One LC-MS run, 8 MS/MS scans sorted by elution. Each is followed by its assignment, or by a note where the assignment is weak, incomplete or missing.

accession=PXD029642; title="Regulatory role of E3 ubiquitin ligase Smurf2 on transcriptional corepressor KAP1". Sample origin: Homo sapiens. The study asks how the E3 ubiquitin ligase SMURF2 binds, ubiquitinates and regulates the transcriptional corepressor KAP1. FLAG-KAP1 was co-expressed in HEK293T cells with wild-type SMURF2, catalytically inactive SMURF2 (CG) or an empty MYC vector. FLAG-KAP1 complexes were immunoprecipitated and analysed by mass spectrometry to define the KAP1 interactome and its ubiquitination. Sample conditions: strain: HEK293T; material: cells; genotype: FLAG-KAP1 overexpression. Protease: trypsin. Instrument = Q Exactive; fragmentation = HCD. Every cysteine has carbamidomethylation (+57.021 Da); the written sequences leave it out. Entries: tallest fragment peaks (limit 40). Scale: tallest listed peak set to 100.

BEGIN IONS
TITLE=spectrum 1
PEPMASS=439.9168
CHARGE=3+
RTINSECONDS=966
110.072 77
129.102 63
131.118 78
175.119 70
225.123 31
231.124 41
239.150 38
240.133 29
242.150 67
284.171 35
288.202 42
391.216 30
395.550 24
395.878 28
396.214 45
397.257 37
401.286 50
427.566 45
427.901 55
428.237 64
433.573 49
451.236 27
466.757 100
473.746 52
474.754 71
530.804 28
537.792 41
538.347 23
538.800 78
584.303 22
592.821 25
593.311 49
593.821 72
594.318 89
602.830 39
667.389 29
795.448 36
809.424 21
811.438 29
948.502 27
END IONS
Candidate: IQKH(+15.99)QEHILR [75%]
Observed mass: 1316.729 Da
Peak identities: 110.072 -> H immonium, 175.119 -> y1, 225.123 -> b2-17, 242.150 -> b2, 288.202 -> y2, 401.286 -> y3, 474.754 -> y7^2+, 538.347 -> y4, 538.800 -> y8^2+, 593.821 -> y9-18^2+, 594.318 -> y9-17^2+, 602.830 -> y9^2+, 667.389 -> y5, 795.448 -> y6, 948.502 -> y7

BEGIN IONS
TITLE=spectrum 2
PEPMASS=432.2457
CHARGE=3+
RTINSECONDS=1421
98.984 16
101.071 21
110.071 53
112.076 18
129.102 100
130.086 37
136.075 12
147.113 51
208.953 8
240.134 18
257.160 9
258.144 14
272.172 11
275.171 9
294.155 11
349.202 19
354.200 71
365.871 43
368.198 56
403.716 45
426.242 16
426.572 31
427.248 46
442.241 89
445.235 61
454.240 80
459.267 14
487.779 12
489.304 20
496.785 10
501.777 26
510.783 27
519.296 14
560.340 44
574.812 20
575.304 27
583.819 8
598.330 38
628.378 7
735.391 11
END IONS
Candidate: RLGDK(+27.99)HATLQK [90%]
Formula: C55H95N19O17 | Error: -0.0 ppm | Share of listed intensity explained: 76% | Cleavages seen: 7 of 10 | Species: Homo sapiens | Observed mass: 1293.715 Da
Peak identities: 101.071 -> Q immonium, 110.071 -> H immonium, 129.102 -> y1-18, 130.086 -> y1-17, 147.113 -> y1, 257.160 -> y2-18, 258.144 -> y2-17, 275.171 -> y2, 294.155 -> int. K(+27.99)H, 349.202 -> y6^2+, 368.198 -> b6^2+, 403.716 -> b7^2+, 426.242 -> p-18^3+, 426.572 -> p-17^3+, 427.248 -> y7^2+, 442.241 -> b4, 445.235 -> b8-18^2+, 454.240 -> b8^2+, 489.304 -> y4, 501.777 -> b9-18^2+, 510.783 -> b9^2+, 560.340 -> y5, 574.812 -> b10^2+, 598.330 -> b5, 735.391 -> b6

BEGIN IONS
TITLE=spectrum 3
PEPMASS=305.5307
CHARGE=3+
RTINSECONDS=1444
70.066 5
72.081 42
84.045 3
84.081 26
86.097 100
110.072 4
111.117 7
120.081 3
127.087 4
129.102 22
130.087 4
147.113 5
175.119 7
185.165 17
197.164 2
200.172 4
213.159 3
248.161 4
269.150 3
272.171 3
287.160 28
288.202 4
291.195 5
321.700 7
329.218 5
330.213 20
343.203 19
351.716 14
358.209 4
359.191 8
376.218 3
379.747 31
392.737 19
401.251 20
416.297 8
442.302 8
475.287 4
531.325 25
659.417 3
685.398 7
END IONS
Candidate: LVK(+43.01)DKIR [50%] / (+43.01)-LVKDKIR [40%]
Observed mass: 913.570 Da
Peak identities (best match): 72.081 -> V immonium, 84.081 -> K-17 immonium, 86.097 -> L/I immonium, 175.119 -> y1, 185.165 -> a2, 213.159 -> b2, 288.202 -> y2, 343.203 -> y5-17^2+, 351.716 -> y5^2+, 392.737 -> y6-17^2+, 401.251 -> y6^2+, 416.297 -> y3, 531.325 -> y4, 685.398 -> y5-17

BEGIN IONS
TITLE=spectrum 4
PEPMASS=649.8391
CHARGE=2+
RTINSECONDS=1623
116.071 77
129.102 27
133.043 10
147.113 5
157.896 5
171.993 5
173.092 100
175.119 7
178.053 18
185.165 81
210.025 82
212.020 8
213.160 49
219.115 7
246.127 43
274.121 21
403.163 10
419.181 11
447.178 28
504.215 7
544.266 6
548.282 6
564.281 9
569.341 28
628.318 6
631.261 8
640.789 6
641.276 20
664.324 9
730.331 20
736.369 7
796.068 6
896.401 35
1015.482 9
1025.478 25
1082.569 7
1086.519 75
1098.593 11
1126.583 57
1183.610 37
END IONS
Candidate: IVAERPGTNSTGP [75%]
Observed mass: 1297.664 Da
Peak identities: 116.071 -> y1, 173.092 -> y2, 185.165 -> a2, 213.160 -> b2, 569.341 -> b5, 730.331 -> y8, 1015.482 -> y10, 1086.519 -> y11, 1098.593 -> a11, 1126.583 -> b11, 1183.610 -> b12

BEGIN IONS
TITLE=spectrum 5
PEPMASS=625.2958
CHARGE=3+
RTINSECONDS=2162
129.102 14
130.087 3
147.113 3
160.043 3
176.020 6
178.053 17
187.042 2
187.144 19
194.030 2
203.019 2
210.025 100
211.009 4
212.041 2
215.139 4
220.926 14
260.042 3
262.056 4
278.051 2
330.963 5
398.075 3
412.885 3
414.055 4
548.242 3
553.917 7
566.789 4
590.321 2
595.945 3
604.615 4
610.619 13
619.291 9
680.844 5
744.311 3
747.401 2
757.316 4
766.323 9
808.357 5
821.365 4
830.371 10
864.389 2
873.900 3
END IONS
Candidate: TLKGETTTEAVDAATAEK with a calcium ion in place of two protons (+37.947 Da) (unlocalised) [40%]
Observed mass: 1872.866 Da
Peak identities: 129.102 -> y1-18, 130.087 -> y1-17, 147.113 -> y1, 187.144 -> a2, 215.139 -> b2, 553.917 -> y16^3+, 590.321 -> y6, 619.291 -> p-18^3+, 757.316 -> y15-18^2+, 766.323 -> y15^2+, 821.365 -> y16-18^2+, 830.371 -> y16^2+, 864.389 -> b17^2+

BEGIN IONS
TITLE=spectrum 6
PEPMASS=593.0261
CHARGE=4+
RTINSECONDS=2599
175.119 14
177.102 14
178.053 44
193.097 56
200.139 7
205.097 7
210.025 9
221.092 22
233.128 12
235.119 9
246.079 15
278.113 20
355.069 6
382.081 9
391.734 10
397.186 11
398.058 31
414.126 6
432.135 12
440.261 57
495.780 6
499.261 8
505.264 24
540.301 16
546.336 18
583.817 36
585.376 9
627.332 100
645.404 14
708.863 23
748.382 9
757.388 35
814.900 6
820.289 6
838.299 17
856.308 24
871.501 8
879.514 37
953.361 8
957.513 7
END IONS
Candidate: GYGFGSGDDPYSSAEPHVSGVKR [99%]
Formula: C103H149N29O36 | Error: +1.4 ppm | Share of listed intensity explained: 74% | Cleavages seen: 13 of 22 | Species: Homo sapiens | Observed mass: 2368.075 Da
Peak identities: 175.119 -> y1, 177.102 -> int. GF-28, 193.097 -> a2, 205.097 -> int. GF, 221.092 -> b2, 235.119 -> int. PH, 278.113 -> b3, 391.734 -> y7^2+, 440.261 -> y8^2+, 495.780 -> y9-18^2+, 505.264 -> y14^3+, 540.301 -> y10^2+, 546.336 -> y5, 583.817 -> y11^2+, 627.332 -> y12^2+, 645.404 -> y6, 708.863 -> y13^2+, 748.382 -> y14-18^2+, 757.388 -> y14^2+, 814.900 -> y15^2+, 838.299 -> b9-18, 856.308 -> b9, 879.514 -> y8, 953.361 -> b10

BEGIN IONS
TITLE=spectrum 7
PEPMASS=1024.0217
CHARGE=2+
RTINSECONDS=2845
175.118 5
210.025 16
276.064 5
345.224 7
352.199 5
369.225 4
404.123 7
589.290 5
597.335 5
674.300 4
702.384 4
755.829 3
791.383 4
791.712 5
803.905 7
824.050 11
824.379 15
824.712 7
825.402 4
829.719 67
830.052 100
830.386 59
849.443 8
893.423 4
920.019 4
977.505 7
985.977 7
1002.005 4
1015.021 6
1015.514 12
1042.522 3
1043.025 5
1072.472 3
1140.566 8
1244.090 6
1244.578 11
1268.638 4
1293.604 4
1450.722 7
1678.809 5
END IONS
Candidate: (+27.99)-IVAERPGTNSTGPAPMAPPR [35%]
Observed mass: 2046.029 Da
Peak identities: 175.118 -> y1, 352.199 -> y3-17, 369.225 -> y3, 589.290 -> y12-18^2+, 597.335 -> b5, 803.905 -> y16^2+, 977.505 -> y10-17, 1015.021 -> p-18^2+, 1015.514 -> p-17^2+, 1450.722 -> y15, 1678.809 -> b17

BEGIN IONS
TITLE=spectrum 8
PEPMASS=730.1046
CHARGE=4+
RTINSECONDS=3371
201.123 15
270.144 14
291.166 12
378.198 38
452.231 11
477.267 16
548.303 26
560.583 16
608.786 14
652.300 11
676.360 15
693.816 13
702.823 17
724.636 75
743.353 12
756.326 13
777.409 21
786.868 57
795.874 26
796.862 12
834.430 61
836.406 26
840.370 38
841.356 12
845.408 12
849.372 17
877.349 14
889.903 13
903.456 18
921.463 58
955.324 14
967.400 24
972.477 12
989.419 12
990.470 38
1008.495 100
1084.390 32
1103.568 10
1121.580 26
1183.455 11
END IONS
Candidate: FCKYEH(+15.99)DDIVSTVSVLSSGTQAVSGSK [35%]
Observed mass: 2916.389 Da
Peak identities: 201.123 -> int. TV, 291.166 -> y3, 378.198 -> y4, 452.231 -> y10-18^2+, 477.267 -> y5, 548.303 -> y6, 676.360 -> y7, 756.326 -> b12^2+, 777.409 -> y8, 796.862 -> b13-18^2+, 834.430 -> y9, 840.370 -> b14-18^2+, 849.372 -> b14^2+, 889.903 -> b15-18^2+, 903.456 -> y10-18, 921.463 -> y10, 1008.495 -> y11, 1103.568 -> y12-18, 1121.580 -> y12